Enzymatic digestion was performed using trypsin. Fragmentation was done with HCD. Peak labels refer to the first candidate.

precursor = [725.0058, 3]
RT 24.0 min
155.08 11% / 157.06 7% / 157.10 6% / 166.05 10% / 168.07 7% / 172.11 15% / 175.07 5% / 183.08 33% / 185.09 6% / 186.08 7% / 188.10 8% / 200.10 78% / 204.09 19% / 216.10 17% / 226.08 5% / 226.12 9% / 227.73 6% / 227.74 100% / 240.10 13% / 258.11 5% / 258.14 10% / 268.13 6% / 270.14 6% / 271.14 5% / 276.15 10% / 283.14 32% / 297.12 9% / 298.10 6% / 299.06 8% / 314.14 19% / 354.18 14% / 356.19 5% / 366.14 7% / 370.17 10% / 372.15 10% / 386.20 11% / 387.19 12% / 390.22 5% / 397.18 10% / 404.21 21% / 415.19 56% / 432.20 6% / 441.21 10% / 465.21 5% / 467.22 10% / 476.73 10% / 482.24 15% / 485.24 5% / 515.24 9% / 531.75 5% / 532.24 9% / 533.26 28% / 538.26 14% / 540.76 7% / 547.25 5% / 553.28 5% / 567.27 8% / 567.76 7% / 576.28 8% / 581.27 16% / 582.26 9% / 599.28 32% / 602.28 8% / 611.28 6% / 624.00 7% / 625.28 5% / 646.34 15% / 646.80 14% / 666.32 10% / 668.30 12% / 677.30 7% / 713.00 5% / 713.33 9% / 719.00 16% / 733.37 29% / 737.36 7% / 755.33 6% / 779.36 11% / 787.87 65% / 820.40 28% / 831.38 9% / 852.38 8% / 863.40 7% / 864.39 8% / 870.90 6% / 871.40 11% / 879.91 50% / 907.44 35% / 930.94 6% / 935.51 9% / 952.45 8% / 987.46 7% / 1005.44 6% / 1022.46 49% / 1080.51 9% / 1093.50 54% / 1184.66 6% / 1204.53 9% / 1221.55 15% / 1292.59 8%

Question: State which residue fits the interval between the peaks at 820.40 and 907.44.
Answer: A gap of 87.04 fits serine (S), residue mass 87.03.

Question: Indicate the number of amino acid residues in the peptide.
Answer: 21 residues long.

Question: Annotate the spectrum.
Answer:
- 276.15: y2 +EK
- 404.21: y3 +Q
- 533.26: y4 +E
- 646.34: y5 +L
- 733.37: y6 +S
- 820.40: y7 +S
- 907.44: y8 +S
- 1022.46: y9 +D
- 1093.50: y10 +A
- 547.25: y10²⁺
- 1221.55: y11 +Q
- 611.28: y11²⁺
- 1292.59: y12 +A
- 646.80: y12²⁺
- 787.87: y15²⁺ +PGQ
- 831.38: y16²⁺ +S
- 879.91: y17²⁺ +P
- 987.46: y19²⁺ +NT
- 200.10: b2 +AQ
- 314.14: b3 +N
- 415.19: b4 +T
- 599.28: b6 +PS
- 952.45: b10
- 1080.51: b11 +Q
- 258.14: y2-H2O
- 386.20: y3-H2O
- 387.19: y3-NH3
- 515.24: y4-H2O
- 1005.44: y9-NH3
- 1204.53: y11-NH3
- 602.28: y11-H2O²⁺
- 779.36: y15-NH3²⁺
- 870.90: y17-H2O²⁺
- 871.40: y17-NH3²⁺
- 183.08: b2-NH3
- 297.12: b3-NH3
- 397.18: b4-H2O
- 581.27: b6-H2O
- 863.40: b9-H2O
- 864.39: b9-NH3
- 172.11: a2
- 719.00: p-H2O³⁺
- 155.08: internal PG
- 157.06: internal SS-H2O
- 157.10: internal PS-CO
- 175.07: internal SS
- 185.09: internal PS
- 188.10: internal NT-CO
- 216.10: internal NT
- 240.10: internal EQ-H2O
- 258.11: internal EQ
- 271.14: internal AQA
- 283.14: internal PGQ
- 354.18: internal PGQA
- 370.17: internal SPGQ
- 441.21: internal QNTP
- 467.22: internal PSPGQ
- 482.24: internal PGQAQ
- 538.26: internal PSPGQA
- 553.28: internal PGQAQA

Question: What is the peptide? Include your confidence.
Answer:
1) AQNTPSPGQAQADSSSLEQEK [99%]

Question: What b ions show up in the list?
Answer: b2, b3, b4, b6, b10 and b11.

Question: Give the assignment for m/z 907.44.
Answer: The ion y8 gives the peak at m/z 907.44; it corresponds to the last 8 residues (SSSLEQEK), charge 1+.

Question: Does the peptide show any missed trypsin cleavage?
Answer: None.